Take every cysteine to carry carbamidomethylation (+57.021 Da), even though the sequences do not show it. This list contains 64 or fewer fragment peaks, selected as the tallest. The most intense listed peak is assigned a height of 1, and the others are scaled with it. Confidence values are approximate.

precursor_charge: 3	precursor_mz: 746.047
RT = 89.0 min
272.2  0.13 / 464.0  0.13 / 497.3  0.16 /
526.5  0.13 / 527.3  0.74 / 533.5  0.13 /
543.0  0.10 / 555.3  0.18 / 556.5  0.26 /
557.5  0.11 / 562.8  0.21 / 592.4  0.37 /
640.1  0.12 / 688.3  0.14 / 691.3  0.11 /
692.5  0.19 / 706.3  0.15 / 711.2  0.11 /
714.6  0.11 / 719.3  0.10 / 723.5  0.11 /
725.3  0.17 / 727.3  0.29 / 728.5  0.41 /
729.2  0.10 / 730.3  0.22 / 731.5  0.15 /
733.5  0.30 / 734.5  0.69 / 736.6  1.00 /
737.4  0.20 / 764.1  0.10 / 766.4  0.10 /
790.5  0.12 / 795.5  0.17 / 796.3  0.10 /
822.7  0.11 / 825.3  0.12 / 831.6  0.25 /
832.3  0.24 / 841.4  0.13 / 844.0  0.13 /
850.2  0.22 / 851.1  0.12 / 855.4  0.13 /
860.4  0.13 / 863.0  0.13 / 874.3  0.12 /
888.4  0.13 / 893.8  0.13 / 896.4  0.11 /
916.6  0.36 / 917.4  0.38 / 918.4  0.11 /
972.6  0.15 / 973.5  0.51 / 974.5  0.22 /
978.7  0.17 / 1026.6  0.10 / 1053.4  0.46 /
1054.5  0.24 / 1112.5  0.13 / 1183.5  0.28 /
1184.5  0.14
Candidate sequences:
1. LVEGLQGQTWAPDWVEELR(+10.01)	high
Modified residues: a heavy SILAC label on R19
Molecular formula: C95[13C]6H152N22[15N]4O31
Cleavages seen: 7 of 18
Order taken from the database: L1-L5, Q6-Q8, P12-D13, W14-L18
Fragment ions:
m/z 464.0: b(9)^2+
m/z 527.3: y(8)^2+
m/z 562.8: y(9)^2+
m/z 592.4: b(11)^2+
m/z 706.3: y(11)^2+
m/z 825.3: b(8)
m/z 841.4: y(6)
m/z 863.0: y(14)^2+
m/z 1026.6: b(18)^2+
m/z 1053.4: y(8)
m/z 1054.5: y(8) isotope
m/z 1112.5: b(10)
m/z 1183.5: b(11)
m/z 1184.5: b(11) isotope

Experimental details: Sample species: Homo sapiens. Conditions of this sample: strain: HEK293; material: cells; genotype: stable BZW2 expression; extract: anti-FLAG immunoprecipitation. The protein sample was treated with trypsin for digestion. Mass spectrometer Orbitrap Fusion, fragmentation CID. Fragment masses are of low resolution, good to about 0.5 m/z.